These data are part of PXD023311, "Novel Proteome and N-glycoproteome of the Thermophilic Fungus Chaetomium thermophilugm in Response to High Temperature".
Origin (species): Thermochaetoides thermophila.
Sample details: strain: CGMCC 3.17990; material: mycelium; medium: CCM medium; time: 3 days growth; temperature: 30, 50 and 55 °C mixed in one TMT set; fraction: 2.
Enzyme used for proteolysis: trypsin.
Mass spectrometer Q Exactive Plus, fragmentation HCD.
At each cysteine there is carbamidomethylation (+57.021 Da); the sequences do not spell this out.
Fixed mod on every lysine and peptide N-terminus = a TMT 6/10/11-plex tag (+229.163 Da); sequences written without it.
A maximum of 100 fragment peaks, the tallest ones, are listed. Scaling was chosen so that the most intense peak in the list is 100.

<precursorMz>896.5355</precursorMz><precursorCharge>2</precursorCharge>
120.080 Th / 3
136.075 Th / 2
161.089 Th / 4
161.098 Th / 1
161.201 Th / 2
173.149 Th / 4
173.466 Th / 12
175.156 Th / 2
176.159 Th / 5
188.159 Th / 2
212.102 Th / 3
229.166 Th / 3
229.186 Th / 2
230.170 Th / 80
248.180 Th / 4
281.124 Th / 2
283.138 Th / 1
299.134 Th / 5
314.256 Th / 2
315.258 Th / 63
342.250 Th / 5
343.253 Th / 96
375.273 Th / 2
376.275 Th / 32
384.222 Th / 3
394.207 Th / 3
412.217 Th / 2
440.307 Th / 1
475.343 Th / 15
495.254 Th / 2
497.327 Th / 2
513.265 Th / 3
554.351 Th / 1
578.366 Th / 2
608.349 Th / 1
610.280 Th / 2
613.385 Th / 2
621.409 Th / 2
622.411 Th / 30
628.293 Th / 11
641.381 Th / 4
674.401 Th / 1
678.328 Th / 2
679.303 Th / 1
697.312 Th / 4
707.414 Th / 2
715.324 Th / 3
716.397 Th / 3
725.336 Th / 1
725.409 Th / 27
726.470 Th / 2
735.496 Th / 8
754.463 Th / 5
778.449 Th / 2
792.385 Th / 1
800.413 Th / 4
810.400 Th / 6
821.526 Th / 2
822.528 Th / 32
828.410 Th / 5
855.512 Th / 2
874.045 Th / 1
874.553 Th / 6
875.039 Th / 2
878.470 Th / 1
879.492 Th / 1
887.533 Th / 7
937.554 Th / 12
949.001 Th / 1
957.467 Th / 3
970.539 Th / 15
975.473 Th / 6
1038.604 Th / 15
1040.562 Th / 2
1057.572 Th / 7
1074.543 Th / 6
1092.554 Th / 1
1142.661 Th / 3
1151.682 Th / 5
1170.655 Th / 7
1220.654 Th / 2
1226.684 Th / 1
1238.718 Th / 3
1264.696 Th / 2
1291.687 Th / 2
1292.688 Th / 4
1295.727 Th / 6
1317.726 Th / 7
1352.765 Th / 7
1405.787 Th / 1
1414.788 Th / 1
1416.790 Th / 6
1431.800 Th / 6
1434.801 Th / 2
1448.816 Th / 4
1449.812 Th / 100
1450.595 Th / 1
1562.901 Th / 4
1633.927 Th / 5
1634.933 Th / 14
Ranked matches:
- IPGGSLTDSIFVK [very high]
Modified residues: only the fixed ones | Formula: C77[13C]8H140N16[15N]2O23 | Calculated monoisotopic mass: 1791.0548 Da | Bonds covered: 12 of 12 | Residues whose order the peaks leave open: none
Fragment ions:
120.080	Imm-F
212.102	int(PGG)
230.170	tag ion
299.134	int(PGGS)
315.258	a1
343.253	b1
376.275	y1
412.217	int(PGGSL)
440.307	b2
475.343	y2
497.327	b3
513.265	int(PGGSLT)
554.351	b4
613.385	a5
622.411	y3
641.381	b5
725.409	y12++
726.470	a6
735.496	y4
754.463	b6
822.528	y5
855.512	b7
887.533	precursor-H2O++
937.554	y6
970.539	b8
1038.604	y7
1057.572	b9
1142.661	a10
1151.682	y8
1170.655	b10
1238.718	y9
1295.727	y10
1317.726	b11
1352.765	y11
1416.790	b12
1431.800	y12-H2O
1449.812	y12